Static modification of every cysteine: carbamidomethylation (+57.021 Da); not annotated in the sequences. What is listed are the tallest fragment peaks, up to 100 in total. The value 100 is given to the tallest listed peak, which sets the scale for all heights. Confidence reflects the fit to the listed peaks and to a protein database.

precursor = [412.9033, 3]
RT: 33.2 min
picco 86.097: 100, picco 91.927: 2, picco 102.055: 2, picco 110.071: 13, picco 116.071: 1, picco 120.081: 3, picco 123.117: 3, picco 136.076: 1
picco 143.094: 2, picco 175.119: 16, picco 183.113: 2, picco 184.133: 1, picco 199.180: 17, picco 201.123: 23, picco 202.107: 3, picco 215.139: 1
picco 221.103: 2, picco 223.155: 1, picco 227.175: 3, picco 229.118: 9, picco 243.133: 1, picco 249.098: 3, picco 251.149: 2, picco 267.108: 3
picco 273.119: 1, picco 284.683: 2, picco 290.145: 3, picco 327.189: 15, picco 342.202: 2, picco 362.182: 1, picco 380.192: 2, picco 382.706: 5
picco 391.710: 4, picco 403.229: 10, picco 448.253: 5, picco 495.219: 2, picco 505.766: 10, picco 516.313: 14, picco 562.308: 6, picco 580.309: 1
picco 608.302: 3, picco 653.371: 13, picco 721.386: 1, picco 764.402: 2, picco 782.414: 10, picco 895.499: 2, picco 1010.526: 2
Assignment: ILDIEHLLDR
Certainty: confident, 99%
Runners-up: none close
Modifications: none; Formula: C55H93N15O17; Organism: Thermoclostridium stercorarium
Peak annotations:
mz,ion
86.097,imm L/I
102.055,imm E
110.071,imm H
175.119,y1+
199.180,a2+
201.123,int. LD-CO
215.139,int. IE-CO
223.155,int. HL-CO
227.175,b2+
229.118,int. LD
243.133,int. IE
249.098,int. EH-H2O
251.149,int. HL
267.108,int. EH
273.119,y2-NH3+
290.145,y2+
327.189,y5++
342.202,b3+
362.182,int. IEH-H2O
380.192,int. IEH
382.706,y6-H2O++
391.710,y6++
403.229,y3+
448.253,y7++
495.219,int. DIEH
505.766,y8++
516.313,y4+
562.308,y9++
653.371,y5+
721.386,b6+
764.402,y6-H2O+
782.414,y6+
895.499,y7+
1010.526,y8+

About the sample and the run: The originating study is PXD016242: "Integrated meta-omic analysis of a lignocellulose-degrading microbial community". Sample details: organism: SEM1b microbial consortium (Ruminiclostridium thermocellum, Coprothermobacter proteolyticus, Methanothermobacter thermautotrophicus and others); material: cells from culture; medium: spruce cellulose medium; time: 18 h. Cleavage enzyme: trypsin. Fragment spectra were generated by HCD and measured on Q Exactive.